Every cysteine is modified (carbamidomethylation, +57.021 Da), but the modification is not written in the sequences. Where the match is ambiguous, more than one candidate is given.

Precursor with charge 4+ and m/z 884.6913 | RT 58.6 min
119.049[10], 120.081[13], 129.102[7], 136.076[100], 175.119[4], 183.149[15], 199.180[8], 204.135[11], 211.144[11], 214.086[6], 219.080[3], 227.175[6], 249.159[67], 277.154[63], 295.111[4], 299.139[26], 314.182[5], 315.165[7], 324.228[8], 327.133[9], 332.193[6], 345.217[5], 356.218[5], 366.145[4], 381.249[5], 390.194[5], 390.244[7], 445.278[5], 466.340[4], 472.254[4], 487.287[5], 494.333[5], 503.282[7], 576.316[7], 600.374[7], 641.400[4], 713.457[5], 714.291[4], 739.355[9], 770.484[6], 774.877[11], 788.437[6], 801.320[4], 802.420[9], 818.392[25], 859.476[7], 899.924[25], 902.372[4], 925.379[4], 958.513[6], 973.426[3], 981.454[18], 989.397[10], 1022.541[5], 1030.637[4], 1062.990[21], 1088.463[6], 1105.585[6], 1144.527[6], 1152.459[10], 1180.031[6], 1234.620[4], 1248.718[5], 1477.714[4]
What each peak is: y2 +GK (204.14), y3 +Q (332.19), y4 +L (445.28), y5 +M (576.32), y7 +PE (802.42), y8 +R (958.51), y9 +F (1105.59), y10 +E (1234.62), y12 +NE (1477.71), y12 2+ (739.36), y13 2+ +A (774.88), y14 2+ +S (818.39), y15 2+ +Y (899.92), y16 2+ +Y (981.45), y17 2+ +Y (1062.99), y18 2+ +Y (1144.53), y19 2+ +A (1180.03), b2 +YL (277.15), b3 +L (390.24), b4 +P (487.29), b5 +I (600.37), b6 +L (713.46), b7 +G (770.48), b9 +LF (1030.64), b11 +M(+15.99)A (1248.72), y1-H2O (129.10), y3-H2O (314.18), y3-NH3 (315.17), a2 (249.16), LP-CO internal (183.15), LL-CO internal (199.18), LP internal (211.14), M(+15.99)A internal (219.08), LL internal (227.18), FM(+15.99) internal (295.11), YY-CO internal (299.14), LLP internal (324.23), YY internal (327.13), FM(+15.99)A internal (366.15), PILG internal (381.25), PILGL internal (494.33), PILGLF internal (641.40), imm(F) (120.08), imm(Y) (136.08)
Top hit: YLLPILGLFM(+15.99)AYYYYSANEEFRPEMLQGK
How sure: 99%
Calculated mass: 3534.7244 Da
Protein match: 11-beta-hydroxysteroid dehydrogenase 1 (HSD11B1, P28845)
Residues: 7-35
Measured neutral mass: 3534.736 Da
Residues the ladder does not order: Y1-L2, L8-F9, N18-E19, P23-E24, G28-K29

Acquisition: The sample was prepared from Homo sapiens. Enzyme: trypsin. Fragmented by HCD.